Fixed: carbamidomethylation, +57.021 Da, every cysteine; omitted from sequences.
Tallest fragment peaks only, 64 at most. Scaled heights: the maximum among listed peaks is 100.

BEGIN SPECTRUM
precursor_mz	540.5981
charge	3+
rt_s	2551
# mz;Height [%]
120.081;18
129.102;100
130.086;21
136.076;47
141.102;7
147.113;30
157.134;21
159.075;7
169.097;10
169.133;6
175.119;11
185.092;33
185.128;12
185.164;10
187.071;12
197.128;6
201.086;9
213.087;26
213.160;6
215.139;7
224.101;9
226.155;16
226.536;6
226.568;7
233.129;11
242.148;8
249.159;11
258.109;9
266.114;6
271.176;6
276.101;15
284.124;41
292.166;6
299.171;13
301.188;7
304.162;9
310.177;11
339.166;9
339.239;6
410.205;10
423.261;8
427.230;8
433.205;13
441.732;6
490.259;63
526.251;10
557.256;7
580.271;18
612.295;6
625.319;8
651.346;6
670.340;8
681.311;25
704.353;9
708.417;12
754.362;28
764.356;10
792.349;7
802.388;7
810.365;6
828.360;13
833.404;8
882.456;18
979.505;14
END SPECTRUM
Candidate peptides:
* DPAIEDPKESDLYK [high, 99%]
Chemical formula: C71H110N16O27
Calculated monoisotopic mass: 1618.7726 Da
Matched intensity: 61%
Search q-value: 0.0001
Protein match: Lon protease (lon, H9UA14)
Neutral mass: 1618.772 Da
Labelled peaks: 147.113 [y1] | 310.177 [y2] | 423.261 [y3] | 625.319 [y5] | 754.362 [y6] | 882.456 [y7] | 441.732 [y7^2+] | 979.505 [y8] | 490.259 [y8^2+] | 612.295 [y10^2+] | 704.353 [y12^2+] | 213.087 [b2] | 284.124 [b3] | 526.251 [b5] | 129.102 [y1-H2O] | 130.086 [y1-NH3] | 292.166 [y2-H2O] | 266.114 [b3-H2O] | 185.092 [a2] | 141.102 [internal-PA-CO] | 157.134 [internal-AI-CO] | 169.097 [internal-PA] | 185.128 [internal-AI] | 226.155 [internal-PK] | 557.256 [internal-PKESD] | 670.340 [internal-PKESDL] | 136.076 [imm. Y]

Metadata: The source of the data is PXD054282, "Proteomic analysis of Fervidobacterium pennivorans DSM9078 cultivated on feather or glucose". The analysed material came from Fervidobacterium pennivorans DSM 9078. Sample conditions: strain: DSM 9078; genome: CP003260. Protein digestion was performed with trypsin. The mass spectrometer was Orbitrap Exploris 480.